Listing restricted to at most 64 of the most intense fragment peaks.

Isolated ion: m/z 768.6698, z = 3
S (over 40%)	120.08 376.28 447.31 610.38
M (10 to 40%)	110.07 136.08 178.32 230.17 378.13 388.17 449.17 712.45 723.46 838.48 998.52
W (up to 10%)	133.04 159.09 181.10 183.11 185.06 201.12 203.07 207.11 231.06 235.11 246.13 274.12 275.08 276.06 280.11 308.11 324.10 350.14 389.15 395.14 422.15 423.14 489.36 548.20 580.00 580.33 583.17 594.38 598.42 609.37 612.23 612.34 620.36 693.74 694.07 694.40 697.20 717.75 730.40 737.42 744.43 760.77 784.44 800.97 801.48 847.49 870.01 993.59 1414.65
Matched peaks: 120.08 F immonium; 133.04 C(cam) immonium; 136.08 Y immonium; 203.07 a2; 207.11 internal-AY-CO; 230.17 cleaved tag; 231.06 b2; 235.11 internal-AY; 246.13 internal-C[+57.0215]L-CO; 274.12 internal-C[+57.0215]L; 275.08 internal-NC[+57.0215]; 276.06 internal-C[+57.0215]D; 280.11 internal-C[+57.0215]F-CO; 308.11 internal-C[+57.0215]F; 324.10 internal-YC[+57.0215]; 350.14 a3; 376.28 y1; 378.13 b3; 388.17 internal-C[+57.0215]LN; 395.14 internal-AYC[+57.0215]; 422.15 internal-NC[+57.0215]F; 423.14 internal-FC[+57.0215]D; 447.31 y2; 449.17 b4; 548.20 internal-C[+57.0215]LNC[+57.0215]; 583.17 internal-C[+57.0215]FC[+57.0215]D; 610.38 y3; 612.23 b5; 723.46 y4; 838.48 y5; 998.52 y6
Ranked matches: {"DDFAYC[+57.0215]LNC[+57.0215]FC[+57.0215]DLYAK[+229.1629]": "confident"}
Mods: carbamidomethylation on C6, carbamidomethylation on C9, carbamidomethylation on C11 and a TMT 6/10/11-plex tag on K16
Monoisotopic mass: 2302.9900 Da
Matched intensity: 77%
Bonds covered: 10 of 15
Taxon: Homo sapiens
Measured neutral mass: 2302.988 Da
Stretches of unproven order: C6-F10

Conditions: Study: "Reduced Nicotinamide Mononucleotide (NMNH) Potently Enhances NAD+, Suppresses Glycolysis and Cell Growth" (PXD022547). In terms of species, the sample is from Homo sapiens. Proteins extracted in 8 M urea, reduced, alkylated, trypsin digested 14 h, TMT sixplex labelled, pooled, desalted, HPLC fractionated; nano-LC-MS/MS on Orbitrap Fusion Lumos in data-dependent acquisition. The sample: material: cultured cells. The peptides result from digestion with trypsin. Setup: Orbitrap Fusion Lumos, HCD.